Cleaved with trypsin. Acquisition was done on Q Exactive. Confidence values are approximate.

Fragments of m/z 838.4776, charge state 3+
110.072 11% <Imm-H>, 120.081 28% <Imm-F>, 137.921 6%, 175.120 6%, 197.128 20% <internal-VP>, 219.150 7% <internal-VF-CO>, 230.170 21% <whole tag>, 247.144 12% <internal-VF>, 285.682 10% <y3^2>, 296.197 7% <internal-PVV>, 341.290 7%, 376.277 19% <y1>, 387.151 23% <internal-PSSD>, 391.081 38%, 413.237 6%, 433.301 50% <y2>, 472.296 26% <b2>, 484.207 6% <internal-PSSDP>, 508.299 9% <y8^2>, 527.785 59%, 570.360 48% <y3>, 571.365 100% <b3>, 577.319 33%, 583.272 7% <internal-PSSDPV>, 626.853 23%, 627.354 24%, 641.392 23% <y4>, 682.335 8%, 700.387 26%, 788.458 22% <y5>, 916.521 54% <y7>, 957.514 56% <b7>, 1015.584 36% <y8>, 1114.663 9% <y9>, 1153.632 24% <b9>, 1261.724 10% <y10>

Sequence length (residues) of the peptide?
Its length is 20 residues.

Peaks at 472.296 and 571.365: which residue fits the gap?
The spacing of 99.069 matches valine (V), whose residue mass is 99.068.

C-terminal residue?
It is lysine (K).

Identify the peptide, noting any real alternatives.
[TMT6plex]-ELVPSSDPVVFVVGAFAHGK[TMT6plex] - 0.99

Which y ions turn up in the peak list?
y1, y2, y3, y4, y5, y7, y8, y9 and y10.